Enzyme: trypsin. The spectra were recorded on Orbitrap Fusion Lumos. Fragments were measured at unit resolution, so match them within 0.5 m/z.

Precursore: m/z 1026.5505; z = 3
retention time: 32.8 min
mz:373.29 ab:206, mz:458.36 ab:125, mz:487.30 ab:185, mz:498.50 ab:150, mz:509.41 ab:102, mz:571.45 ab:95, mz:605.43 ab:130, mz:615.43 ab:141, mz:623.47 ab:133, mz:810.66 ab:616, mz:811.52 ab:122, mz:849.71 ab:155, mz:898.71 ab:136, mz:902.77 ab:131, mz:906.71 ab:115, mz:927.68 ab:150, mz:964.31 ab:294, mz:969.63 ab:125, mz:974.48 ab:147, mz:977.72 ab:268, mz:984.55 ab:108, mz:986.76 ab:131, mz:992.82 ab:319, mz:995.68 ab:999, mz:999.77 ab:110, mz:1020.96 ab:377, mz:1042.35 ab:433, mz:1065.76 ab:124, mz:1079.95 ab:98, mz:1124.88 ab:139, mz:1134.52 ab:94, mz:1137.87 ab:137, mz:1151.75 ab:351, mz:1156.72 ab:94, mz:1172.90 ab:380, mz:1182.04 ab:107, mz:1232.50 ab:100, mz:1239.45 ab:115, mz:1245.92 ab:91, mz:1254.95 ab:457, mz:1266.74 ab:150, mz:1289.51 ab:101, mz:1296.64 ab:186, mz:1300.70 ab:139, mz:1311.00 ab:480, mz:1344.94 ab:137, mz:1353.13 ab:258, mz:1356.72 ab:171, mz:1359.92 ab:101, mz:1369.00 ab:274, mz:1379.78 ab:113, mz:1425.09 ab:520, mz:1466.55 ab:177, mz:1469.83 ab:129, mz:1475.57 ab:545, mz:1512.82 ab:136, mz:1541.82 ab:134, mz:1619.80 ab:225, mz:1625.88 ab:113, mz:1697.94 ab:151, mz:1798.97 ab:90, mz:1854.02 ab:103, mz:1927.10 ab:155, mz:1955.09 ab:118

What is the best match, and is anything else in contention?
  KTLDLYANVRPTYYLDGVPSPVKNPEK (prob. 99%)

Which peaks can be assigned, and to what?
{"995.68": "y9", "1475.57": "y26²⁺", "1425.09": "y25²⁺", "1311.00": "y23²⁺", "1042.35": "b18²⁺", "1172.90": "y21²⁺", "1020.96": "prec-H2O³⁺", "1151.75": "y11", "992.82": "b17²⁺", "964.31": "b16²⁺", "1353.13": "b24²⁺", "373.29": "y3", "1296.64": "b23²⁺", "487.30": "y4", "1466.55": "b26²⁺ or y26-H2O²⁺", "1927.10": "b16", "498.50": "y9²⁺", "1266.74": "y12", "615.43": "y5", "898.71": "y8", "902.77": "b24³⁺", "458.36": "b4", "811.52": "y7", "906.71": "b15²⁺", "1379.78": "y13", "1232.50": "b22²⁺", "571.45": "b5", "1156.72": "b10-H2O", "1134.52": "b20²⁺"}

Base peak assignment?
That peak, m/z 995.68, is y9: the last 9 residues (PSPVKNPEK), charge 1+.